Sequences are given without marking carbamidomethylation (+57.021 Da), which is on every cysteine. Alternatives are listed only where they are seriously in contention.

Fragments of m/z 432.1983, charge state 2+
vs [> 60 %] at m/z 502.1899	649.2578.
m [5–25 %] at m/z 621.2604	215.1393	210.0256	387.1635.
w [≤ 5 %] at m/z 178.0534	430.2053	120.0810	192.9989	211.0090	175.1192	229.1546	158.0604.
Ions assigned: 215.1393 y2, 387.1635 b3, 502.1899 b4, 649.2578 b5, 621.2604 a5, 120.0810 imm(F)
Possible peptides: {"DRDDFPV": 0.90}
Modifications: none | Elemental formula: C37H54N10O14 | Calculated mass: 862.3821 Da | Mass error: -0.1 ppm | Share of listed intensity explained: 91% | Termini: one end was not made by the enzyme

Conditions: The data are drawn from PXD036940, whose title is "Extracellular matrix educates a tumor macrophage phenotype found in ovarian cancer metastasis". Species of origin: Homo sapiens. Experimental condition: clinical group: ovarian cancer metastasis; extract: ECM enrichment, urea solubilization, trypsin digest. Peptides were produced with trypsin as the protease. Acquired on Q Exactive.